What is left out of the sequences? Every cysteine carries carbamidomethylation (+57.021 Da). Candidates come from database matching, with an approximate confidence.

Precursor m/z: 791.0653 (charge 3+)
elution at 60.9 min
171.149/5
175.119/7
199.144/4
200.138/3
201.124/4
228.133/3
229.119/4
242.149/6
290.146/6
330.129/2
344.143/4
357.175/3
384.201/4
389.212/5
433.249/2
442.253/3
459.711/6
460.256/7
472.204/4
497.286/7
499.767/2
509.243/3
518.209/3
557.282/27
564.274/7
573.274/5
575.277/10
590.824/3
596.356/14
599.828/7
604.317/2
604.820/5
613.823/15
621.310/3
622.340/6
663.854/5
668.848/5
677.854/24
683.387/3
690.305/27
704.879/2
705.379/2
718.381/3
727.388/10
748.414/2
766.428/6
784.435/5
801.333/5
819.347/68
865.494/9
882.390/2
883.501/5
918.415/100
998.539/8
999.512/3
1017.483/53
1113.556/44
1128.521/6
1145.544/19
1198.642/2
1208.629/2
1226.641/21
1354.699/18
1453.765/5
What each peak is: y1 at 175.119, y2 at 290.146, y3 at 389.212, y4 at 460.256, y5 at 575.277, y6 at 690.305, y7 at 819.347, y8 at 918.415, y8²⁺ at 459.711, y9 at 1017.483, y9²⁺ at 509.243, y10 at 1145.544, y10²⁺ at 573.274, b3 at 384.201, b4 at 497.286, b5 at 596.356, b6 at 683.387, b7 at 784.435, b8 at 883.501, b8²⁺ at 442.253, b9²⁺ at 499.767, b10 at 1113.556, b10²⁺ at 557.282, b11 at 1226.641, b11²⁺ at 613.823, b12 at 1354.699, b12²⁺ at 677.854, b13 at 1453.765, b13²⁺ at 727.388, y7-H2O at 801.333, y10-NH3 at 1128.521, y10-H2O²⁺ at 564.274, b7-H2O at 766.428, b8-H2O at 865.494, b8-H2O²⁺ at 433.249, b11-H2O at 1208.629, b11-H2O²⁺ at 604.820, b12-H2O²⁺ at 668.848, b13-H2O²⁺ at 718.381, a11 at 1198.642, int VV-CO at 171.149, int VV at 199.144, int QV-CO at 200.138, int TV at 201.124, int QV at 228.133, int DL at 229.119, int LQ at 242.149, int VDD at 330.129, int DDL at 344.143, int DLQ at 357.175, int DDLQ at 472.204
Best hit: FVHLVSTVDDLQVVEDDAVDR (confidence 99%)
PTMs: none
Molecular formula: C103H163N27O37
Precursor mass error: +1.6 ppm
Matched intensity: 93%
Bond coverage: 18 of 20
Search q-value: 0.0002
Protein match: Elongator complex protein 1 (elp1, O59704)
Residues: 613-633
Protein's organism: Schizosaccharomyces pombe
Neutral mass: 2370.174 Da

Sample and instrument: The specimen is from Schizosaccharomyces pombe. The study asks which proteins associate with the essential fission yeast G-patch protein Cwf28, to place it within the spliceosome. Native Cwf28-containing complexes were isolated by tandem affinity purification from a TAP-tagged strain and identified by LC-MS/MS. Two biological replicates were each measured in technical duplicate, with no control pulldown. Recorded for this sample: strain: h- cwf28-TAP::KanMX4; genotype: Cwf28 C-terminally TAP-tagged; material: tandem affinity purification eluate from cells; treatment: bait: Cwf28-TAP; medium: YE + 5S, 32 °C; extract: tandem affinity purification, tryptic digest. The digestion used trypsin. Spectra were acquired by HCD fragmentation; the instrument was LTQ Orbitrap Elite.